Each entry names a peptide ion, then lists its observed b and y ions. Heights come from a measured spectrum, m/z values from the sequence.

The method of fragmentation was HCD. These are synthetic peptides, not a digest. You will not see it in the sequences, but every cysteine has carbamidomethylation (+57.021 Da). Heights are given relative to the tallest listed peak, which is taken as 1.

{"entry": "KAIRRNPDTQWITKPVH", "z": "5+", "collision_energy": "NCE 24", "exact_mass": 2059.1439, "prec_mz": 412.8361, "data": [[156.077, 1.000, "y1"], [176.603, 0.100, "y3^2"], [255.145, 0.071, "y2"], [291.174, 0.114, "y5^2"], [317.854, 0.314, "b8^3"], [347.716, 0.043, "y6^2"], [351.537, 0.043, "b9^3"], [352.198, 0.986, "y3"], [394.223, 0.129, "b10^3"], [440.756, 0.171, "y7^2"], [456.249, 0.186, "b11^3"], [476.278, 0.071, "b8^2"], [480.293, 0.229, "y4"], [526.802, 0.157, "b9^2"], [527.627, 0.100, "b13^3"], [555.309, 0.329, "y9^2"], [581.341, 0.729, "y5"], [583.317, 0.157, "y14^3"], [590.831, 0.628, "b10^2"], [661.349, 0.086, "y11^2"], [683.871, 0.329, "b11^2"], [694.425, 0.086, "y6"], [740.413, 0.057, "b12^2"], [880.504, 0.043, "y7"]]}

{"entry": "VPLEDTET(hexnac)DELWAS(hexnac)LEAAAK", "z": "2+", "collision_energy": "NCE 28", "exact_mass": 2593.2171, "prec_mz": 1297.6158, "data": [[147.113, 0.140, "y1"], [197.128, 0.860, "b2"], [218.150, 0.700, "y2"], [289.187, 0.270, "y3"], [360.224, 1.000, "y4"], [439.255, 0.560, "b4"], [489.267, 0.620, "y5"], [554.282, 0.610, "b5"], [602.351, 0.190, "y6"], [655.330, 0.210, "b6"], [784.372, 0.700, "b7"], [892.462, 0.270, "y7"], [963.499, 0.260, "y8"], [1149.579, 0.250, "y9"]]}

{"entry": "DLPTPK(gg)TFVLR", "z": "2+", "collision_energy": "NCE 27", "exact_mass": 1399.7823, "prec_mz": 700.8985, "data": [[175.119, 0.010, "y1"], [229.118, 0.040, "b2"], [326.171, 0.020, "b3"], [427.219, 0.020, "b4"], [487.793, 0.390, "y7^2"], [538.317, 0.030, "y8^2"], [586.843, 1.000, "y9^2"], [635.388, 0.020, "y5"], [643.385, 0.040, "y10^2"], [974.578, 0.210, "y7"], [1075.626, 0.050, "y8"], [1172.679, 0.110, "y9"]]}

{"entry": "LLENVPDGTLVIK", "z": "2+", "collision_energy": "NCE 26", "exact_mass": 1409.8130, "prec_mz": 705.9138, "data": [[147.113, 0.020, "y1"], [227.175, 0.130, "b2"], [260.197, 0.030, "y2"], [356.218, 0.050, "b3"], [359.265, 0.010, "y3"], [421.753, 0.040, "y8^2"], [470.261, 0.080, "b4"], [569.329, 0.190, "b5"], [592.830, 0.020, "y11^2"], [630.419, 0.030, "y6"], [745.445, 0.020, "y7"], [842.498, 1.000, "y8"], [941.567, 0.060, "y9"], [1055.609, 0.120, "y10"], [1184.652, 0.130, "y11"]]}

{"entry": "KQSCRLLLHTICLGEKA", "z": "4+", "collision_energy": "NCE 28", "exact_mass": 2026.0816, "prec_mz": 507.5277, "data": [[218.150, 0.263, "y2"], [330.666, 0.053, "b5^2"], [339.168, 0.158, "y6^2"], [379.550, 0.211, "b9^3"], [395.710, 0.105, "y7^2"], [404.214, 0.316, "y4"], [413.233, 0.579, "b10^3"], [446.234, 0.211, "y8^2"], [450.927, 0.105, "b11^3"], [500.292, 0.263, "b8^2"], [504.271, 0.474, "b12^3"], [517.298, 0.368, "y5"], [541.966, 0.105, "b13^3"], [560.973, 0.263, "b14^3"], [568.821, 0.526, "b9^2"], [590.983, 0.263, "y15^3"], [603.987, 0.316, "b15^3"], [619.345, 0.579, "b10^2"], [633.669, 0.737, "y16^3"], [660.325, 0.158, "b5"], [675.887, 0.263, "b11^2"], [677.329, 1.000, "y6"], [755.903, 0.158, "b12^2"], [790.413, 0.158, "y7"], [812.445, 0.158, "b13^2"], [840.955, 0.263, "b14^2"], [891.460, 0.053, "y8"], [905.477, 0.105, "b15^2"]]}

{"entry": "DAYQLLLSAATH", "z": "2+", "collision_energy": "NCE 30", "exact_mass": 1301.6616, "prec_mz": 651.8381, "data": [[156.077, 0.460, "y1"], [187.071, 0.130, "b2"], [257.124, 0.470, "y2"], [300.161, 0.060, "y6^2"], [328.162, 0.310, "y3"], [350.135, 0.390, "b3"], [399.199, 0.210, "y4"], [477.274, 0.080, "y9^2"], [478.193, 0.460, "b4"], [486.231, 0.870, "y5"], [591.277, 0.350, "b5"], [599.315, 0.920, "y6"], [712.399, 1.000, "y7"], [825.483, 0.940, "y8"], [953.541, 0.240, "y9"]]}